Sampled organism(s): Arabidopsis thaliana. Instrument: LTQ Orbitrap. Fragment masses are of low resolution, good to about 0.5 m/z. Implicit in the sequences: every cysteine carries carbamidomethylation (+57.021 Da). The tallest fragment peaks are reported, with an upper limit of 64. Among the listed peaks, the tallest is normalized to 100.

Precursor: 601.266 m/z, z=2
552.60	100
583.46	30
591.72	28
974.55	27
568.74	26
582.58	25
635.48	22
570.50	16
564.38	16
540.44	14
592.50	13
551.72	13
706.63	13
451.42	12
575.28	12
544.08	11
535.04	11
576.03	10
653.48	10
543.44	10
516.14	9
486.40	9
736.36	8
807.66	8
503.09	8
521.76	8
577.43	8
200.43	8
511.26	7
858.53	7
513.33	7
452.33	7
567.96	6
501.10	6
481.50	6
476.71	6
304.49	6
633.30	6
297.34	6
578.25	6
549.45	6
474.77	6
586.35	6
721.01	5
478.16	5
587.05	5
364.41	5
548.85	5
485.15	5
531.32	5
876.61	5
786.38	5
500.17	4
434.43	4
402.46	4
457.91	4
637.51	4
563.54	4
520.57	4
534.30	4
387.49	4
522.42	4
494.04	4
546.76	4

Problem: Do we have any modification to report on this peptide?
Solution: Yes. Modification(s): phosphorylation on S3 and oxidation on M8.

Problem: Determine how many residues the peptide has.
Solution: 10 residues long.

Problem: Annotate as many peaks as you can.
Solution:
y2 304.49
y3 451.42
y4 564.38
y5 635.48
y6 706.63
y7 807.66
y8 974.55
y3-NH3 434.43
y8-H3PO4 876.61
b3-H3PO4 297.34
b5-H2O 549.45
b6-H3PO4 540.44
b7-H3PO4 653.48
a2 200.43
parent-H3PO4^2 552.60

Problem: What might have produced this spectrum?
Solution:
1. NLS(ph)TAALM(ox)ER: 95%

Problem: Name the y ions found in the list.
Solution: y2, y3, y4, y5, y6, y7 and y8.

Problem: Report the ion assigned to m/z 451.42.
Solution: That peak, m/z 451.42, is y3: the last 3 residues (MER), charge 1+.